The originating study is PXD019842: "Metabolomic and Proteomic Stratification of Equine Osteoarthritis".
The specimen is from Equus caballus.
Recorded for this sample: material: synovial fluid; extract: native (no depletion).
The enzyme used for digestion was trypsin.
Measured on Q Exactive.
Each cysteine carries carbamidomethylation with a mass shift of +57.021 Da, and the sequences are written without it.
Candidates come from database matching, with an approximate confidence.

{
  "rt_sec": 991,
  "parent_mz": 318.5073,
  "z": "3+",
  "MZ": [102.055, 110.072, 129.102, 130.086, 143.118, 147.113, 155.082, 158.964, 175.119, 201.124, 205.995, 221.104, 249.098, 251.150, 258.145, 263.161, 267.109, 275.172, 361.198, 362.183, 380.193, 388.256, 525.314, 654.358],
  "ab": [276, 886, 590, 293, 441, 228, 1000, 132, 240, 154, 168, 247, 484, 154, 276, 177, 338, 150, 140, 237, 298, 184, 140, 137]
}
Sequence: EAVEHLQK
Estimated probability: 0.90
Mods: none | Chemical formula: C41H68N12O14 | Calculated mass: 952.4978 Da | Intensity explained: 53% | Observed mass: 952.500 Da | Residues the ladder does not order: E1-V3
Assignments: 102.055 -> a1, 110.072 -> imm. H, 129.102 -> y1-H2O, 130.086 -> y1-NH3, 147.113 -> y1, 258.145 -> y2-NH3, 263.161 -> y4++, 275.172 -> y2, 362.183 -> internal EHL-H2O, 380.193 -> internal EHL, 388.256 -> y3, 525.314 -> y4, 654.358 -> y5